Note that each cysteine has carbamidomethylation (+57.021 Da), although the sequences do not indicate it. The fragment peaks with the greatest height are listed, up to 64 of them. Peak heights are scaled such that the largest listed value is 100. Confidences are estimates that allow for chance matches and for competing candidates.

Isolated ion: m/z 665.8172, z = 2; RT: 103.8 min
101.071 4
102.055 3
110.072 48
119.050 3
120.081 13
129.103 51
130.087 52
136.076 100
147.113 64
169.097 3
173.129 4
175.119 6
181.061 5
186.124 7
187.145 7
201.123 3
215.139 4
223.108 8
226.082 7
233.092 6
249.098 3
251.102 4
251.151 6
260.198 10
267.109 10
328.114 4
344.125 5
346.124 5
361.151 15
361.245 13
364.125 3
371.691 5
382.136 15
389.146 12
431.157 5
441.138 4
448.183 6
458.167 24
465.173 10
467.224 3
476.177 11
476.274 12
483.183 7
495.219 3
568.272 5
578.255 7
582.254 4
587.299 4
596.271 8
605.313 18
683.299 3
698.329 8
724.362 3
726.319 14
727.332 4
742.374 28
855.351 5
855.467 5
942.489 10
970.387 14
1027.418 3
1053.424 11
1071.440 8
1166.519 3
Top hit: [Gln->pyro-Glu]-QNYSLHEDTLK [near certain]
Modified residues: cyclisation to pyroglutamate on the N-terminus
Elemental formula: C58H87N15O21
Theoretical neutral mass: 1329.6201 Da
Matched intensity: 87%
Bond coverage: 9 of 10
From protein: Type I secretion outer membrane protein, TolC family (L490_0946, A0ABR4RHT0)
Species: Bordetella bronchiseptica
Neutral mass: 1329.620 Da
Order not fixed by the main ion series: Q1-N2
Annotation: immonium Q at 101.07 | immonium E at 102.06 | immonium H at 110.07 | y1-18 at 129.10 | y1-17 at 130.09 | immonium Y at 136.08 | y1 at 147.11 | internal SL-28 at 173.13 | internal TL-28 at 187.15 | internal SL at 201.12 | internal TL at 215.14 | internal YS-28 at 223.11 | b2 at 226.08 | internal YS-18 at 233.09 | internal HE-18 at 249.10 | internal YS at 251.10 | internal LH at 251.15 | y2 at 260.20 | internal HE at 267.11 | internal EDT-18 at 328.11 | internal EDT at 346.12 | a3 at 361.15 | y3 at 361.25 | internal HED-18 at 364.13 | y6^2 at 371.69 | internal HED at 382.14 | b3 at 389.15 | a4 at 448.18 | b4-18 at 458.17 | internal SLHE at 467.22 | b4 at 476.18 | y4 at 476.27 | internal HEDT at 483.18 | internal LHED at 495.22 | y5-18 at 587.30 | y5 at 605.31 | a6 at 698.33 | y6-18 at 724.36 | b6 at 726.32 | y6 at 742.37 | y7 at 855.47 | y8 at 942.49 | b8 at 970.39 | b9-18 at 1053.42 | b9 at 1071.44 | b10-18 at 1166.52

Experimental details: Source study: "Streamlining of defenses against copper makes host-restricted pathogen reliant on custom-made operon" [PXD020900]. Sample species: Bordetella bronchiseptica. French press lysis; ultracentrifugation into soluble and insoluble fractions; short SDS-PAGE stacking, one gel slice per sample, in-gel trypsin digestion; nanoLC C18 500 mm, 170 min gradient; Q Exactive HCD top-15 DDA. Sample conditions: material: cells; medium: Stainer-Scholte medium. Protease for the digest: trypsin. Note that the instrument was Q Exactive.